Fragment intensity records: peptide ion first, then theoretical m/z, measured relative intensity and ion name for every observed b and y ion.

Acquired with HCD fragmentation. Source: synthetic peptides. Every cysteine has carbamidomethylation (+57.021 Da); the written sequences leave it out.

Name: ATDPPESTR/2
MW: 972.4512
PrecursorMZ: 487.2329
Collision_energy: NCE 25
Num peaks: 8
173.092 16 b2
175.119 4 y1
288.119 9 b3
343.677 100 y6(2+)
401.190 21 y7(2+)
589.294 31 y5
686.347 45 y6
801.374 22 y7

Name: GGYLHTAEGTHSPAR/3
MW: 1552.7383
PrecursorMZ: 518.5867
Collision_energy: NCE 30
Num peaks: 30
115.050 3 b2
175.119 19 y1
246.156 3 y2
278.114 49 b3
284.154 34 y5(2+)
334.677 4 y6(2+)
343.209 40 y3
363.188 23 y7(2+)
391.198 4 b4
427.709 11 y8(2+)
430.241 69 y4
463.228 19 y9(2+)
513.752 64 y10(2+)
528.257 17 b5
562.760 17 b11(2+)
567.300 26 y5
582.281 100 y11(2+)
606.276 10 b12(2+)
629.304 10 b6
638.823 20 y12(2+)
690.321 3 b14(2+)
700.341 7 b7
720.355 4 y13(2+)
725.369 9 y7
829.384 7 b8
854.411 5 y8
886.405 7 b9
925.449 9 y9
987.453 11 b10
1026.496 10 y10

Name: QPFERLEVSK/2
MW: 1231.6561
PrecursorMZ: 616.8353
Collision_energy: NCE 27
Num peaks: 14
147.113 70 y1
234.145 94 y2
333.213 38 y3
462.256 7 y4
504.280 6 y8(2+)
543.783 100 b9(2+)
552.806 36 y9(2+)
575.340 6 y5
731.441 9 y6
900.457 14 b7
999.526 16 b8
1007.552 40 y8
1086.558 9 b9
1104.605 16 y9

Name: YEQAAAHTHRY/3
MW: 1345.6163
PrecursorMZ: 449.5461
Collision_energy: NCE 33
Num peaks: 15
293.113 26 b2
338.182 21 y2
357.178 35 y5(2+)
392.696 19 y6(2+)
428.215 29 y7(2+)
463.733 45 y8(2+)
475.241 49 y3
527.763 18 y9(2+)
576.289 100 y4
583.279 36 b10(2+)
592.284 27 y10(2+)
713.348 60 y5
784.385 50 y6
855.422 48 y7
926.459 32 y8

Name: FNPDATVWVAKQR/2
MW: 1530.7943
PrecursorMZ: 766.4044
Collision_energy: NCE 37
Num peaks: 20
175.119 13 y1
262.119 23 b2
303.178 8 y2
359.171 1 b3
394.232 4 y6(2+)
431.272 10 y3
443.767 3 y7(2+)
494.290 1 y8(2+)
502.310 33 y4
529.809 7 y9(2+)
587.322 4 y10(2+)
601.378 32 y5
635.849 25 y11(2+)
646.283 1 b6
787.457 100 y6
886.526 42 y7
987.573 39 y8
1058.611 35 y9
1173.637 18 y10
1270.690 46 y11

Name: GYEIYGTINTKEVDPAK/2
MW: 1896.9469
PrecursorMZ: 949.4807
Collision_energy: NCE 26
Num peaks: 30
147.113 7 y1
218.150 2 y2
221.092 20 b2
315.203 100 y3
350.135 54 b3
430.230 14 y4
463.219 27 b4
529.298 6 y5
626.282 10 b5
636.843 9 y12(2+)
658.341 6 y6
683.304 2 b6
718.375 31 y13(2+)
774.917 25 y14(2+)
784.351 5 b7
786.436 5 y7
839.438 19 y15(2+)
887.483 5 y8
897.435 2 b8
920.970 3 y16(2+)
1001.526 27 y9
1112.526 2 b10
1114.610 17 y10
1215.658 11 y11
1240.621 2 b11
1272.679 53 y12
1369.663 5 b12
1435.743 32 y13
1468.732 7 b13
1583.759 36 b14

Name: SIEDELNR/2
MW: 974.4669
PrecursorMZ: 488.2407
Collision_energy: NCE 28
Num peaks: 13
175.119 3 y1
201.123 27 b2
289.162 6 y2
330.166 2 b3
388.183 1 y6(2+)
402.246 7 y3
444.725 2 y7(2+)
445.193 1 b4
531.289 11 y4
574.235 1 b5
646.315 26 y5
775.358 100 y6
888.442 1 y7

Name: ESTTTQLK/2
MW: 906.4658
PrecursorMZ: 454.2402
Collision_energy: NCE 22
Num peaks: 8
147.113 41 y1
217.082 11 b2
260.197 43 y2
346.203 37 y6(2+)
388.255 54 y3
489.303 100 y4
590.351 67 y5
691.398 56 y6

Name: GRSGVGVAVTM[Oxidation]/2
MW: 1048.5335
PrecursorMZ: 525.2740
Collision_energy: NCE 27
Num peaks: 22
166.053 41 y1
214.130 1 b2
267.101 100 y2
301.162 1 b3
307.174 1 b7(2+)
342.693 6 b8(2+)
358.183 1 b4
366.169 10 y3
392.227 3 b9(2+)
437.206 8 y4
442.751 7 b10(2+)
457.252 4 b5
514.273 2 b6
536.275 1 y5
593.296 1 y6
613.342 19 b7
684.379 30 b8
692.365 1 y7
749.386 1 y8
783.447 62 b9
836.418 1 y9
884.495 19 b10

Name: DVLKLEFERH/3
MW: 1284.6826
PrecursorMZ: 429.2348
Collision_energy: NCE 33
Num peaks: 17
156.077 100 y1
156.593 2 y2(2+)
215.103 9 b2
294.648 5 y4(2+)
312.178 6 y2
328.187 2 b3
359.169 2 y5(2+)
415.711 5 y6(2+)
441.220 9 y3
479.759 20 y7(2+)
536.301 20 y8(2+)
569.366 2 b5
588.289 13 y4
698.408 1 b6
717.331 15 y5
830.416 24 y6
958.510 1 y7

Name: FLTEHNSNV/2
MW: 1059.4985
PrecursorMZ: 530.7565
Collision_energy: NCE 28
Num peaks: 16
118.086 12 y1
232.129 8 y2
261.160 43 b2
319.161 2 y3
362.207 4 b3
415.196 3 b7(2+)
433.204 3 y4
472.217 7 b8(2+)
570.263 16 y5
628.309 6 b5
699.306 6 y6
742.352 9 b6
800.353 100 y7
829.384 16 b7
913.437 15 y8
943.427 29 b8

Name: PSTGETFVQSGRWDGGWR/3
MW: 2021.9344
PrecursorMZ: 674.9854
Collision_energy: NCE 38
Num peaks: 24
175.119 49 y1
185.092 23 b2
286.140 2 b3
361.198 3 y2
418.220 2 y3
472.204 3 b5
475.241 100 y4
495.239 3 y8(2+)
538.755 6 y9(2+)
573.251 5 b6
590.268 8 y5
602.784 12 y10(2+)
652.318 14 y11(2+)
725.852 16 y12(2+)
776.376 42 y13(2+)
840.898 8 y14(2+)
869.408 28 y15(2+)
919.932 27 y16(2+)
924.919 2 b17(2+)
932.449 2 y7
963.448 51 y17(2+)
1034.479 2 b10
1076.502 2 y9
1433.681 7 b13